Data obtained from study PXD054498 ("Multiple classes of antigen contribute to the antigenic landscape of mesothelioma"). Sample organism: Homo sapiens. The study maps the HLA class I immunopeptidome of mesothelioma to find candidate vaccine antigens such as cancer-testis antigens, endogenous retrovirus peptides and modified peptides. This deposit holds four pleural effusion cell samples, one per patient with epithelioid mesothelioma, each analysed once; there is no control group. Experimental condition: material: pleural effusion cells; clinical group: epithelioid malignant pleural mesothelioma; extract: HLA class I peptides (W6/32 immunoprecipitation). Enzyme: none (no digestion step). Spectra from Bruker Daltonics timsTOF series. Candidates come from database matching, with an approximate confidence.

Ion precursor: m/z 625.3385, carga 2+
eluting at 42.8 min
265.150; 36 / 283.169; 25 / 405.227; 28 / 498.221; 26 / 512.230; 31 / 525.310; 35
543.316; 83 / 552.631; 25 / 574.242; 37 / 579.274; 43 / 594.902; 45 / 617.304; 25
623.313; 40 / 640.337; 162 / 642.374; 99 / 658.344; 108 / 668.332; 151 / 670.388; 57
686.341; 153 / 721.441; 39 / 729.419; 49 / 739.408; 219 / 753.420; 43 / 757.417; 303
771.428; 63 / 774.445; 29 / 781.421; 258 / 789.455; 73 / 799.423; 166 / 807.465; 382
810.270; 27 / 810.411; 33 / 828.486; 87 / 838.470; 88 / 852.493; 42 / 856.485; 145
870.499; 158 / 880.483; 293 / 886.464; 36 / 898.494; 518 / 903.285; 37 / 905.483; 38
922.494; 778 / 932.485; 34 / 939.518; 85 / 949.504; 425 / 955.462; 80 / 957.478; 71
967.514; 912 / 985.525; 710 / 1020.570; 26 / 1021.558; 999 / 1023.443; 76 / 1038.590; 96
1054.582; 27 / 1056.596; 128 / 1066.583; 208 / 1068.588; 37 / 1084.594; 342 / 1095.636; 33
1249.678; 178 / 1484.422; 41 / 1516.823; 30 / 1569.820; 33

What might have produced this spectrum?
EVVDSRLVSVF
P(correct): 99%

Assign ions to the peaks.
1021.56 is y9, 967.51 is b9-H2O, 922.49 is y8, 985.53 is b9, 898.49 is b8, 807.47 is y7, 1084.59 is b10, 880.48 is b8-H2O, 781.42 is b7-H2O, 1066.58 is b10-H2O, 1249.68 is precursor, 799.42 is b7, 870.50 is a8, 686.34 is b6, 668.33 is b6-H2O, 1056.60 is a10, 658.34 is a6, 789.46 is y7-H2O, 771.43 is a7, 265.15 is y2, 512.23 is b5-H2O